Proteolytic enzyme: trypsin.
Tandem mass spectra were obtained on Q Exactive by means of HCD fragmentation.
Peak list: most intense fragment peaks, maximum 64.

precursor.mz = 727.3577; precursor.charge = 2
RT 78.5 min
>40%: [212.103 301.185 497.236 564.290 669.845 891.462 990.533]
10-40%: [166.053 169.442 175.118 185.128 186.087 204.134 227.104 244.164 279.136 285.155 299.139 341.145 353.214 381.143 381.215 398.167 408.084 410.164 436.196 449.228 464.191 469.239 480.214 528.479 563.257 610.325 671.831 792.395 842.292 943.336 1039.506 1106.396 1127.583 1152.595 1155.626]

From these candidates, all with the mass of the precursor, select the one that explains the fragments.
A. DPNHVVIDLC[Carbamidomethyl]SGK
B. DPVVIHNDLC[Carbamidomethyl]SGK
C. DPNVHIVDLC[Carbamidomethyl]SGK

Answer: A
Matched b and y ions per candidate: 9 for A, 3 for B and 6 for C.

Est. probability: 99%
Identified fragments:
y8: 891.462
y5: 564.290
y9: 990.533
y12++: 669.845
y10: 1127.583
b5: 563.257
y7: 792.395
y2: 204.134
b4: 464.191
a4: 436.196
a3: 299.139